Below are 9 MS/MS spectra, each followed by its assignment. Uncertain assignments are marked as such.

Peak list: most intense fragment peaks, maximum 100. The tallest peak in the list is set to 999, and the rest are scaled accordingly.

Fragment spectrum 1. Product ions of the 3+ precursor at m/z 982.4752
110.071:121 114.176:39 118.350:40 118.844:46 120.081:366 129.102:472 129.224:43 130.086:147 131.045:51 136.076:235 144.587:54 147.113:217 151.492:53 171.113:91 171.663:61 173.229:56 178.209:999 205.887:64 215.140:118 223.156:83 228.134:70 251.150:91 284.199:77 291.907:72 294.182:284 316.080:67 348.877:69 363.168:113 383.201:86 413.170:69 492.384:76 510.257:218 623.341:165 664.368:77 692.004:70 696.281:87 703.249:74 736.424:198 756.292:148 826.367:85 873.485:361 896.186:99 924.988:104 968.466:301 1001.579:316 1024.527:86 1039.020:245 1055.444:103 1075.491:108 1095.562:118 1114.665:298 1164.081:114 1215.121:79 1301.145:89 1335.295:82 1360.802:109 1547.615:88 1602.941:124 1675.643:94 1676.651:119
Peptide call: none found

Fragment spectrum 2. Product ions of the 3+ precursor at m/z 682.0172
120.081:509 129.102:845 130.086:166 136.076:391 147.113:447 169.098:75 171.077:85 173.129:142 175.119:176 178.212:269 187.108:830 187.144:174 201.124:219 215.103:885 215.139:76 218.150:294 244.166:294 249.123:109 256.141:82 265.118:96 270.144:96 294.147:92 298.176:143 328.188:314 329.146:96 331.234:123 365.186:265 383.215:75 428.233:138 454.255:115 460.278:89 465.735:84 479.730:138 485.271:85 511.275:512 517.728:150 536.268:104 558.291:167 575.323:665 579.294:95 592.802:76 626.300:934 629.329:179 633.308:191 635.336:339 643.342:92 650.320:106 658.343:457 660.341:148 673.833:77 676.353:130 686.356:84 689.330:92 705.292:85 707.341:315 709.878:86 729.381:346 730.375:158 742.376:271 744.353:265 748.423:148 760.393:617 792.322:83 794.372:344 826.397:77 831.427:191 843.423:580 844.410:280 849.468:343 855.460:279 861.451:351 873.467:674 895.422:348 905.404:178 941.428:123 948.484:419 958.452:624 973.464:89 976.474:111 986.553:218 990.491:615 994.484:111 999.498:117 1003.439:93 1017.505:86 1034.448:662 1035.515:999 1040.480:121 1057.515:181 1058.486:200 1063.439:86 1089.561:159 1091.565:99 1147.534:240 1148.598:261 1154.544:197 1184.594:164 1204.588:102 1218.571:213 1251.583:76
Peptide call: no reliable match

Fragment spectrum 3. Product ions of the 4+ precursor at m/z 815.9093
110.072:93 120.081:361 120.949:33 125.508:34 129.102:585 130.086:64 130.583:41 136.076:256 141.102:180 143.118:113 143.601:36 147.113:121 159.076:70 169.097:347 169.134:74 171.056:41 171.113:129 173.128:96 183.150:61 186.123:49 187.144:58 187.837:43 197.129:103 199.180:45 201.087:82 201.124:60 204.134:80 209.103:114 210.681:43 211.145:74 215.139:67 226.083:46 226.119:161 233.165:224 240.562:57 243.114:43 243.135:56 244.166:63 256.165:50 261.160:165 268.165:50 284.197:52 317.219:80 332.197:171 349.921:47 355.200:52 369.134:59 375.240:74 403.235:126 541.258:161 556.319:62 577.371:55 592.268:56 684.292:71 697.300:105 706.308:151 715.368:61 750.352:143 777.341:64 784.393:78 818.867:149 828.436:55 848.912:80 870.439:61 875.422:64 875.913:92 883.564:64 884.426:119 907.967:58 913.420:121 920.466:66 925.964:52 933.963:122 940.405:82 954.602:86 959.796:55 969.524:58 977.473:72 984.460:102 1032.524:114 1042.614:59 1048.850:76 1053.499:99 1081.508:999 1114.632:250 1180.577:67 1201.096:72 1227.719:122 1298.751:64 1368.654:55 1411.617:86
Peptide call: no peptide assigned

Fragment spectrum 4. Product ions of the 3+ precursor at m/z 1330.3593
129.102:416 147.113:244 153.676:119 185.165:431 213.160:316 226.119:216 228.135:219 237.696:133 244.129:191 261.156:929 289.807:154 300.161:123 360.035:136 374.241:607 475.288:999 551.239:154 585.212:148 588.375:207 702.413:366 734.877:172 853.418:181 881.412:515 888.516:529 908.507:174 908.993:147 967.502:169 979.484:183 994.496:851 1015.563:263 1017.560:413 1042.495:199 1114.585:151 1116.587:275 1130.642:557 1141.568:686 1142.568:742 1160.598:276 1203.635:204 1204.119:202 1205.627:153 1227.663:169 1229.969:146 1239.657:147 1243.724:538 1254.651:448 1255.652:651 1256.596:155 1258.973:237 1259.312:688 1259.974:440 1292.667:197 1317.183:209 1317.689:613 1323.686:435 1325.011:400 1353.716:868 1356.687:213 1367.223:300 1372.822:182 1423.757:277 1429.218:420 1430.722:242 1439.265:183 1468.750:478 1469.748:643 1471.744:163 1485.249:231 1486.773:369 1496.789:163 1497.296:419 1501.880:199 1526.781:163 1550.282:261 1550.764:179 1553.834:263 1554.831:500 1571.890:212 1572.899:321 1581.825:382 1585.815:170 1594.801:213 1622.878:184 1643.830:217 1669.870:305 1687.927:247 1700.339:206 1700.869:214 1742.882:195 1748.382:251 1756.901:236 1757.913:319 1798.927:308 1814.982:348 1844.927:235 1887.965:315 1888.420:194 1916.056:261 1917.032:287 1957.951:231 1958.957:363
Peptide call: unknown

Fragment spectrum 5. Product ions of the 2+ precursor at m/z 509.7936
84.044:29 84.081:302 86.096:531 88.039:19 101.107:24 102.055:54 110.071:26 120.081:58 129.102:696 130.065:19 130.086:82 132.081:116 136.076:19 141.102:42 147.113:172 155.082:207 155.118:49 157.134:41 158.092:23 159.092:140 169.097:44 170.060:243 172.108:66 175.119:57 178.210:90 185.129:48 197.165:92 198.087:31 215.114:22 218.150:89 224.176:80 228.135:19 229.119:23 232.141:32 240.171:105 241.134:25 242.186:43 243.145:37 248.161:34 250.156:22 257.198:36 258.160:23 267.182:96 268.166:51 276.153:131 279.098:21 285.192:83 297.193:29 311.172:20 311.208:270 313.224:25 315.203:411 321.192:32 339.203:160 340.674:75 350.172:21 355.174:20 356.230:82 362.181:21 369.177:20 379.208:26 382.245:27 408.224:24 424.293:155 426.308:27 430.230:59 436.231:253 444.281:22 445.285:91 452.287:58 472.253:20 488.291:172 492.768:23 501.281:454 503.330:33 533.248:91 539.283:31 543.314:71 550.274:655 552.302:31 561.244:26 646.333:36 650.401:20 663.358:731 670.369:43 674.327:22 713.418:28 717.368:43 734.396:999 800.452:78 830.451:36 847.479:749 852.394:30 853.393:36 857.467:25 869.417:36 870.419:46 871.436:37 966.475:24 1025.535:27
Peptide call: unassigned

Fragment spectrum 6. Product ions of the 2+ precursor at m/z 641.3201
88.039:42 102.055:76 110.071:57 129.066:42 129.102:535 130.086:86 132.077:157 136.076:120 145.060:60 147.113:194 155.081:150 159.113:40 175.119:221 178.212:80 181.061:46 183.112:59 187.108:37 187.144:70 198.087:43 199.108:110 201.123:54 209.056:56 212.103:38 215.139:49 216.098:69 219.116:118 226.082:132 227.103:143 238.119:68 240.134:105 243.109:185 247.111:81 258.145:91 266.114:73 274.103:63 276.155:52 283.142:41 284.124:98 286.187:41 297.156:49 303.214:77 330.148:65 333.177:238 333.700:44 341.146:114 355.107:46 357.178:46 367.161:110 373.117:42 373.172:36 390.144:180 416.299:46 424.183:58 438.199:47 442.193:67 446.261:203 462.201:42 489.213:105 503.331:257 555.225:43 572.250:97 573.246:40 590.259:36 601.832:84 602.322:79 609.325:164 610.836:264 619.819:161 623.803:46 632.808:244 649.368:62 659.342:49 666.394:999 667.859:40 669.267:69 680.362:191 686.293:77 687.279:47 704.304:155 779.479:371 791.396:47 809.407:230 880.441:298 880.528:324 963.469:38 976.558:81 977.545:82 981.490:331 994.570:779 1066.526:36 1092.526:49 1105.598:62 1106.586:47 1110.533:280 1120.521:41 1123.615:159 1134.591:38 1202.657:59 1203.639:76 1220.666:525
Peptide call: unidentified

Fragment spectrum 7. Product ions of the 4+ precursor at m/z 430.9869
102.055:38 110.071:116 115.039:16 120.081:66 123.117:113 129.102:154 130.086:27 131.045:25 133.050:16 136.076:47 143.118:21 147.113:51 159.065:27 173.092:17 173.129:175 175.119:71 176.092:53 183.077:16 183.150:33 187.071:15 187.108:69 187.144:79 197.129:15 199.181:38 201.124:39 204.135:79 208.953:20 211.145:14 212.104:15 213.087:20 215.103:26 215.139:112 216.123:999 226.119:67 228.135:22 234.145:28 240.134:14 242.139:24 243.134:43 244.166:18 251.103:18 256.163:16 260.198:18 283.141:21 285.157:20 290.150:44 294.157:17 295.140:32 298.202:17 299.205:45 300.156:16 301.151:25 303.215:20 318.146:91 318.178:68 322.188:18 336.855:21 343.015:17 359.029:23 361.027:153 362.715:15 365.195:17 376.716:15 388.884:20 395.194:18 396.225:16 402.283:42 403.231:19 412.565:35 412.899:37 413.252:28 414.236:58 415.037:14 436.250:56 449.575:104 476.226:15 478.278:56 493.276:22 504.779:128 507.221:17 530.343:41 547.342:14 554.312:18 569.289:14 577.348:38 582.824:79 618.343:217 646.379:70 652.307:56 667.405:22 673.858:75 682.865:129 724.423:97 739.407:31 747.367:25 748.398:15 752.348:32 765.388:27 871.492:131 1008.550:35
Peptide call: [+42.0106]-SLLEAGVHFGHQVKR as its M+1 isotope
Confidence in the match: secure
PTMs: acetylation on the N-terminus; Elemental formula: C77H122N24O21; Calculated mass: 1718.9216 Da
Assignments:
618.343,y11++
871.492,y7
682.865,y12++
504.779,y8++
110.071,imm(H)
215.139,a2
724.423,y6
582.824,y10++
673.858,y12-H2O++
175.119,y1
120.081,imm(F)
436.250,y7++
243.134,b2
402.283,y3
530.343,y4
102.055,a1
412.899,y11+++ isotope
1008.550,y8
412.565,y11+++
739.407,y13++
228.135,int. AGV
493.276,y13+++
667.405,y5
336.855,y8+++
388.884,y10+++
303.215,y2
554.312,y9++
365.195,int. HQV
294.157,int. GVH
362.715,y6++

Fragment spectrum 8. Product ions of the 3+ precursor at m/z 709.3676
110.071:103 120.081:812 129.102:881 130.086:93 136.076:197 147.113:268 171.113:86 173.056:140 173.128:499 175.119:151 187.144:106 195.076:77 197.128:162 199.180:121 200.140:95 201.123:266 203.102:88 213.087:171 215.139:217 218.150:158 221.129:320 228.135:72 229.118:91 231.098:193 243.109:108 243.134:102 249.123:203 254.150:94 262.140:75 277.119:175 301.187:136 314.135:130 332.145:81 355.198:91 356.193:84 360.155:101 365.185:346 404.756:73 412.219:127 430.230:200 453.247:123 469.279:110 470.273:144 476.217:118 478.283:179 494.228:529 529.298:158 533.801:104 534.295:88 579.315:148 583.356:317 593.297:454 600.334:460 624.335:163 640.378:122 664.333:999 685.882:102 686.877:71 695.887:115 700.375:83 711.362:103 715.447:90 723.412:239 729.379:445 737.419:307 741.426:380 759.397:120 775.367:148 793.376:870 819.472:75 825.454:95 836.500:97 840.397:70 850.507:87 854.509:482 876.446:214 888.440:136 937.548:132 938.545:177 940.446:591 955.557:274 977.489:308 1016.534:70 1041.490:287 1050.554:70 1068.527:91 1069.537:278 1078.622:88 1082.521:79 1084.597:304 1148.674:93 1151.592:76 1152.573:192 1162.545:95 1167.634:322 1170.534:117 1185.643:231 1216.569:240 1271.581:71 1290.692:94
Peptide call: KVNQIGTLTETFEAVEM[+15.9949]AK as its M+1 isotope
Confidence in the match: secure
PTMs: oxidation on M17; Elemental formula: C92H153N23O32S; Calculated mass: 2124.0773 Da
Assignments:
664.333,y6
129.102,y1-H2O
793.376,y7
120.081,imm(F)
940.446,y8
494.228,y4
854.509,b8
600.334,y6-CH4SO
593.297,y5
729.379,y7-CH4SO
741.426,b7
365.185,y3
1167.634,b11-H2O
221.129,int. TF-CO
583.356,b5
977.489,y9-CH4SO
1084.597,b10
1041.490,y9
955.557,b9
147.113,y1
201.123,y2-NH3
723.412,b7-H2O
1185.643,b11
215.139,int. TL
876.446,y8-CH4SO
249.123,int. TF
430.230,y4-CH4SO
231.098,int. TE
478.283,b9++
938.545,b9-H2O isotope
277.119,int. FE
213.087,int. TE-H2O
197.128,int. TL-H2O
218.150,y2
529.298,y5-CH4SO
775.367,y7-H2O
470.273,b4
301.187,y3-CH4SO
937.548,b9-H2O
314.135,int. TET-H2O
453.247,b4-NH3
640.378,b6
476.217,y4-H2O
1170.534,y10
469.279,b9-H2O++
243.109,int. NQ
187.144,int. TL-CO
533.801,b10-H2O++
836.500,b8-H2O
200.140,y2-H2O
130.086,y1-NH3
229.118,int. VE
534.295,b10-NH3++
203.102,int. TE-CO
171.113,int. IG
356.193,int. NQI
332.145,int. TET
1271.581,y11

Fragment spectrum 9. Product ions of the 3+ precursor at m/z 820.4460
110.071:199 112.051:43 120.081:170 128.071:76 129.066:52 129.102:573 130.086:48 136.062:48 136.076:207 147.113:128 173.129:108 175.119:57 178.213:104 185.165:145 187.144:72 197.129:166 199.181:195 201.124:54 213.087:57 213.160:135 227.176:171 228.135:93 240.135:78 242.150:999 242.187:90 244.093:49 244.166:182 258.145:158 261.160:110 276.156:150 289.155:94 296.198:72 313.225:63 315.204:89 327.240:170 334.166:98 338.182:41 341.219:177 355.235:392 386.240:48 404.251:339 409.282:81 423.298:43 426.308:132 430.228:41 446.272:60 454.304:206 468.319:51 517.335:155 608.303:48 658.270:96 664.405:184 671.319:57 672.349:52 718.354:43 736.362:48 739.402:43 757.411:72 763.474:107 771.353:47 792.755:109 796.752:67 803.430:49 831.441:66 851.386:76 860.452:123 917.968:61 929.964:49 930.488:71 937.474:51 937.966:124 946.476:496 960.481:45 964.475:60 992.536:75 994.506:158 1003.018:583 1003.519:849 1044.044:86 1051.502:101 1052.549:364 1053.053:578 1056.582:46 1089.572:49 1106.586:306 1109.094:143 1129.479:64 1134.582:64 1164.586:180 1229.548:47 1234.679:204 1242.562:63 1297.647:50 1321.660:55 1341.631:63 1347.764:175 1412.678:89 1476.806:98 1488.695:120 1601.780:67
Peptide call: GALLVLGDNEELKNNDVFIKEK as its M+1 isotope
Confidence in the match: probable
PTMs: none; Elemental formula: C109H180N28O36; Calculated mass: 2457.3115 Da
Assignments:
242.150,b3
1003.519,y17++ isotope
1003.018,y17++
1053.053,y18++ isotope
129.102,y1-H2O
946.476,y16++
355.235,b4
1052.549,y18++
404.251,y3
1106.586,y9
454.304,b5
1234.679,y10
199.181,int. LL-CO
664.405,y5
1347.764,y11
227.176,int. LL
120.081,imm(F)
327.240,a4
258.145,y2-H2O
994.506,y17-NH3++
517.335,y4
276.156,y2
185.165,int. LV-CO
1109.094,y19++
213.160,int. LV
426.308,a5
147.113,y1
937.966,y16-NH3++
860.452,y14++
261.160,int. FI
763.474,y6
1476.806,y12
242.187,int. LK
1044.044,y18-NH3++
992.536,y8
917.968,y15++
129.066,b2
937.474,y16-H2O++
803.430,y13++
244.093,int. NE
386.240,y3-H2O
130.086,y1-NH3

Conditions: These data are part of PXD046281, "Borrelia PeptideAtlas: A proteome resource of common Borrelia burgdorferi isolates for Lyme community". Species: Borreliella burgdorferi. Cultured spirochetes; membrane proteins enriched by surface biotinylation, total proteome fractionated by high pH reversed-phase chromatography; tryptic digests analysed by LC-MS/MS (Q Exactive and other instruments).